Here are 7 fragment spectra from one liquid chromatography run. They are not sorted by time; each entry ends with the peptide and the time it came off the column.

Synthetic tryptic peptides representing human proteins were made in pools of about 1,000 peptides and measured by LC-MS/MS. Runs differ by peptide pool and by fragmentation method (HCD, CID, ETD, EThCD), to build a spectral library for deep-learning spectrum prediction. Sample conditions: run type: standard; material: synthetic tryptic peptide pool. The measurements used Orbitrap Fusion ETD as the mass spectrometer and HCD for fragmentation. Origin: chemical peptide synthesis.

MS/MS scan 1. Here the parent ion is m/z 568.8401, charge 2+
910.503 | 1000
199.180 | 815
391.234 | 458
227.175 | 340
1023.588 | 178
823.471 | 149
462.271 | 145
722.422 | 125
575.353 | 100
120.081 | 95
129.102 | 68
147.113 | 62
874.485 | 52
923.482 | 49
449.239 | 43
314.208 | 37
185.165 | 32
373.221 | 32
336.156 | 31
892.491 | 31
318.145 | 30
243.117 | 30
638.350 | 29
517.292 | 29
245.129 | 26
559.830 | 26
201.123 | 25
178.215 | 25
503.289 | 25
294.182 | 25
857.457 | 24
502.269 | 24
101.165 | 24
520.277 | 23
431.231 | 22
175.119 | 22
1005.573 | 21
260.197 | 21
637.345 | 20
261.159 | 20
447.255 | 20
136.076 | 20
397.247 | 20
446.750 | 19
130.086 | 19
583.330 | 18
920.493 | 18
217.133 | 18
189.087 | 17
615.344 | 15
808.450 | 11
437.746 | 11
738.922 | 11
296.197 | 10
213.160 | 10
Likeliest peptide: ILSTFLAPFK
Match probability: 0.99
Peaks accounted for:
120.081  immonium F
129.102  y1-H2O
130.086  y1-NH3
147.113  y1
189.087  int(ST)
199.180  a2
201.123  int(LS)
217.133  int(PF-CO)
227.175  b2
245.129  int(PF)
261.159  int(FL)
294.182  y2
296.197  b3-H2O
314.208  b3
318.145  int(STF-H2O)
336.156  int(STF)
373.221  y3-H2O
391.234  y3
397.247  b4-H2O
446.750  y8-H2O 2+
447.255  y8-H2O 2+ M+1
449.239  int(LSTF)
462.271  y4
503.289  y9-H2O 2+
559.830  p-H2O 2+
575.353  y5
722.422  y6
823.471  y7
892.491  y8-H2O
910.503  y8
1005.573  y9-H2O
1023.588  y9
RT (min): 49.8

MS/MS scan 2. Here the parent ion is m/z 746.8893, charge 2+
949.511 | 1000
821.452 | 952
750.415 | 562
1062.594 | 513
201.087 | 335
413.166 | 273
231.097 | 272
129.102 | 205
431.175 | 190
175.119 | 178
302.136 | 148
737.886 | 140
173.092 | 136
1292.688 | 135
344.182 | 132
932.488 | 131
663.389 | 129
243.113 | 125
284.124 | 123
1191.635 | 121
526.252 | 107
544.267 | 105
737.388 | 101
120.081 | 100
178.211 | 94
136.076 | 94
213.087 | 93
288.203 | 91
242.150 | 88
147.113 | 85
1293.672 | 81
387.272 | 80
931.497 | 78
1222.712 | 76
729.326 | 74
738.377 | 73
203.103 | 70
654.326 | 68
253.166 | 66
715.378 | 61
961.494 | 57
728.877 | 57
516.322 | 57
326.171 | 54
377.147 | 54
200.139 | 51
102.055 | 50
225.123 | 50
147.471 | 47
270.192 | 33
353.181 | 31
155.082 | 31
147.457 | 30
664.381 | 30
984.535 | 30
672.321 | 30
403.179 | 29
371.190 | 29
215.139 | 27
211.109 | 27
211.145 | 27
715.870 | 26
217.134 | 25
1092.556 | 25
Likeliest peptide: AETELQASFREVL
Match probability: 0.98
Peaks accounted for:
102.055  immonium E
120.081  immonium F
173.092  a2
201.087  b2
203.103  int(ET-CO)
213.087  int(ET-H2O)
231.097  int(ET)
242.150  int(LQ)
284.124  b3-H2O
302.136  b3
326.171  int(TEL-H2O)
344.182  int(TEL)
353.181  int(ELQ-H2O)
371.190  int(ELQ)
403.179  a4
413.166  b4-H2O
431.175  b4
516.322  y4
526.252  b5-H2O
544.267  b5
663.389  y5
664.381  y5 M+1
672.321  b6
737.886  p-H2O 2+
738.377  p-NH3 2+
750.415  y6
821.452  y7
931.497  y8-H2O
932.488  y8-NH3
949.511  y8
1062.594  y9
1191.635  y10
1292.688  y11
1293.672  y11 M+1
RT (min): 43.7

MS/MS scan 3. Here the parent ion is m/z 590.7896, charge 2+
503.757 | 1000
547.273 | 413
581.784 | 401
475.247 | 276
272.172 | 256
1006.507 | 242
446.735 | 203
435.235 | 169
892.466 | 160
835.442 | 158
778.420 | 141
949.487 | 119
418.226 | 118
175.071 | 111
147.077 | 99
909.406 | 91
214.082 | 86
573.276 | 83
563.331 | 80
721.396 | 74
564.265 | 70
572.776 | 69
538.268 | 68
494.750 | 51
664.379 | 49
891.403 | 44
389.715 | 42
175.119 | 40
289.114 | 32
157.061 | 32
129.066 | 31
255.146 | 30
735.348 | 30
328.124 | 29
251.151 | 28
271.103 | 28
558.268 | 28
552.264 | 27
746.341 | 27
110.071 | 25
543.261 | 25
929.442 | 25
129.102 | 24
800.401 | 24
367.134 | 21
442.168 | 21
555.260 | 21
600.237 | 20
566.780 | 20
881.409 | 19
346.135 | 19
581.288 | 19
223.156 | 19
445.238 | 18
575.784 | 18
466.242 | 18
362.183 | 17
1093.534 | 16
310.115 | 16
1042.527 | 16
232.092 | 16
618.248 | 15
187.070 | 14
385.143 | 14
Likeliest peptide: SSGGGGGGTKYPR
Match probability: 0.99
Peaks accounted for:
147.077  a2
157.061  b2-H2O
175.071  b2
175.119  y1
214.082  b3-H2O
232.092  b3
255.146  y2-NH3
271.103  b4-H2O
272.172  y2
289.114  b4
328.124  b5-H2O
346.135  b5
385.143  b6-H2O
389.715  y7 2+
418.226  y8 2+
435.235  y3
442.168  b7-H2O
446.735  y9 2+
466.242  y10-H2O 2+
475.247  y10 2+
494.750  y11-H2O 2+
503.757  y11 2+
538.268  y12-H2O 2+
547.273  y12 2+
563.331  y4
581.784  p-H2O 2+
600.237  b9-H2O
618.248  b9
664.379  y5
721.396  y6
746.341  b10
778.420  y7
835.442  y8
881.409  a11
891.403  b11-H2O
892.466  y9
909.406  b11
949.487  y10
1006.507  y11
1093.534  y12
RT (min): 13.0

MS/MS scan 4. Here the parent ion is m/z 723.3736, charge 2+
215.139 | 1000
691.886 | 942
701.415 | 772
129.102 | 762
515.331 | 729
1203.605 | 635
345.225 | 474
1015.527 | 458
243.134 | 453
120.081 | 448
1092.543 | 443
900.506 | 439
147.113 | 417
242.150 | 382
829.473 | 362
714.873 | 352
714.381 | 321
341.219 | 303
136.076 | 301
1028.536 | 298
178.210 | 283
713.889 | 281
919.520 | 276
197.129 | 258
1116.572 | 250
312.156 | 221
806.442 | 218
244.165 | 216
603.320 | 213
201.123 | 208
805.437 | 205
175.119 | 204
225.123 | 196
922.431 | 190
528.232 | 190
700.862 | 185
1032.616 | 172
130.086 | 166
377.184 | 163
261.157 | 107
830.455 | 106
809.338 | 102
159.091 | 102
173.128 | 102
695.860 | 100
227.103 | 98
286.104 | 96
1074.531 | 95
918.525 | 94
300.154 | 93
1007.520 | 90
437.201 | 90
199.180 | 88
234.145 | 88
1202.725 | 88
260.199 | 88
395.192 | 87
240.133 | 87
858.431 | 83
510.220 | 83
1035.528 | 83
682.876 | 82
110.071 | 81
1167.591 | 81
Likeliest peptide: ELSTDAQWGIRLG
Match probability: 0.99
Peaks accounted for:
159.091  immonium W
173.128  int(LS-CO)
201.123  int(LS)
215.139  a2
225.123  b2-H2O
243.134  b2
312.156  b3-H2O
345.225  y3
515.331  y5
528.232  b5-H2O
701.415  y6
714.381  p-H2O 2+
714.873  p-NH3 2+
829.473  y7
900.506  y8
1015.527  y9
1116.572  y10
1203.605  y11
RT (min): 43.7

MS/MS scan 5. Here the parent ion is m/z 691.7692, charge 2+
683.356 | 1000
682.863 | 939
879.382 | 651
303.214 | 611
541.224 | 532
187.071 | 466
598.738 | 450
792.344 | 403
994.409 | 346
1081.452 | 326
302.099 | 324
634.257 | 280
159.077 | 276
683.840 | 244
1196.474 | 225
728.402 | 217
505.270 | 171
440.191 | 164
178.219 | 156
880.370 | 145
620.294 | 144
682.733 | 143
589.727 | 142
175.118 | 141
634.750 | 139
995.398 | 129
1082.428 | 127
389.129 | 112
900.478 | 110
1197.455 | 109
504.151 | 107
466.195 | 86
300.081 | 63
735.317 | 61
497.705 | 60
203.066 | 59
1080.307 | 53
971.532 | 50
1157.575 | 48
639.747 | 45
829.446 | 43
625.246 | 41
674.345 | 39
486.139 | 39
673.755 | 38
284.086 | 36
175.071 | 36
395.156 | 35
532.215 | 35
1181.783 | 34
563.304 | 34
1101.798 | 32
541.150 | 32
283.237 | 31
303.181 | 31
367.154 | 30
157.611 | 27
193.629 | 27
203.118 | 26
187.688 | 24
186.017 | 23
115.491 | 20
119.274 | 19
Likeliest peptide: DADSDSGDDSDKR
Match probability: 0.99
Peaks accounted for:
159.077  a2
175.071  int(DS-CO)
175.118  y1
187.071  b2
203.066  int(DS)
284.086  b3-H2O
302.099  b3
303.214  y2
389.129  b4
440.191  y8 2+
486.139  b5-H2O
497.705  y9 2+
504.151  b5
505.270  y4
532.215  y10-H2O 2+
541.224  y10 2+
589.727  y11-H2O 2+
598.738  y11 2+
620.294  y5
625.246  y12-H2O 2+
634.257  y12 2+
634.750  y12 2+ M+1
735.317  y6
792.344  y7
879.382  y8
994.409  y9
995.398  y9 M+1
1080.307  b11
1081.452  y10
1196.474  y11
RT (min): 11.1

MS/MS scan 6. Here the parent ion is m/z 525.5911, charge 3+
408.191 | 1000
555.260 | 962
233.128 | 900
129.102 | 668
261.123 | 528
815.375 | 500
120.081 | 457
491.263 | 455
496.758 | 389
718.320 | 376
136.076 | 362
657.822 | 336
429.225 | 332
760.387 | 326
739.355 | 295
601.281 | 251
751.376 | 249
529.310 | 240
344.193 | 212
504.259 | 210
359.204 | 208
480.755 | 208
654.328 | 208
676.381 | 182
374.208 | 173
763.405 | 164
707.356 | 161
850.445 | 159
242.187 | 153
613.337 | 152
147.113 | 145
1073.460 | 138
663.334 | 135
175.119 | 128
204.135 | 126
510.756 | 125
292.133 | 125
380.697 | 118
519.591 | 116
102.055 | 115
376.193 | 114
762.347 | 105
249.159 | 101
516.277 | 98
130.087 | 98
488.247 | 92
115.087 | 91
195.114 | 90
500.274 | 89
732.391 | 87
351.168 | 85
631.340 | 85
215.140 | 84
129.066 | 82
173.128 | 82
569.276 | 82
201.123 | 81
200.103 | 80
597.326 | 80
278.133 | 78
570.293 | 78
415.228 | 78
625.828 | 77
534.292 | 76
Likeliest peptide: PYLKEEPYFGM(+15.99)GK
Match probability: 0.99
Peaks accounted for:
102.055  immonium E
120.081  immonium F
129.102  y1-H2O
130.087  y1-NH3
136.076  immonium Y
147.113  y1
204.135  y2
233.128  a2
242.187  int(LK)
261.123  b2
278.133  y5 2+
344.193  y4-CH4SO
351.168  y3
374.208  b3
380.697  b6 2+
408.191  y4
429.225  b7 2+
491.263  y5-CH4SO
500.274  int(LKEE)
504.259  p-CH4SO 3+
510.756  b8 2+
519.591  p-H2O 3+
534.292  int(YLKE)
555.260  y5
569.276  y10-CH4SO 2+
601.281  y10 2+
613.337  b5-H2O
625.828  y11-CH4SO 2+
631.340  b5
654.328  y6-CH4SO
657.822  y11 2+
707.356  y12-CH4SO 2+
718.320  y6
732.391  a6
739.355  y12 2+
751.376  y7-CH4SO
760.387  b6
815.375  y7
1073.460  y9
RT (min): 29.9

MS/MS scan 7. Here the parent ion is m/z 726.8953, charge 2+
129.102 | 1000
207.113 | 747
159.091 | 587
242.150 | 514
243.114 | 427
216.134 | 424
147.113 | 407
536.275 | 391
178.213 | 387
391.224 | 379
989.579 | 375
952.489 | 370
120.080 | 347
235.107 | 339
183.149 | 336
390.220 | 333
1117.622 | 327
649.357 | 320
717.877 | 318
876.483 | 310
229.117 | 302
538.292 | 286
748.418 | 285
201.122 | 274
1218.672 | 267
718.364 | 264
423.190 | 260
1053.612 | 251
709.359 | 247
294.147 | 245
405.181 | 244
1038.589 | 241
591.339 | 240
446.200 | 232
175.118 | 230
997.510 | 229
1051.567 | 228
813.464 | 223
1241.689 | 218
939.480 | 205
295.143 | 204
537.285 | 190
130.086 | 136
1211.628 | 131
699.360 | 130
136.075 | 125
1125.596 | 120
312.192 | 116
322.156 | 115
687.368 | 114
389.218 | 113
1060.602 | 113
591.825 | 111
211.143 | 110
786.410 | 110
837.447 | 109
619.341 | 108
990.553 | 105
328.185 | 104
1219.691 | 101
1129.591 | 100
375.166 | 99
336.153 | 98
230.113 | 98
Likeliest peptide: SFTGALQVLIEM(+15.99)K
Match probability: 0.99
Peaks accounted for:
120.080  immonium F
129.102  y1-H2O
130.086  y1-NH3
147.113  y1
207.113  a2
230.113  int(TGA)
235.107  b2
242.150  int(GAL)
294.147  y2
336.153  b3
375.166  b4-H2O
405.181  y3-H2O
423.190  y3
446.200  b5-H2O
536.275  y4
537.285  y4 M+1
649.357  y5
717.877  p-H2O 2+
748.418  y6
786.410  b8-H2O
876.483  y7
1053.612  y10-CH4SO
1060.602  y9
1117.622  y10
1218.672  y11
1219.691  y11 M+1
RT (min): 51.8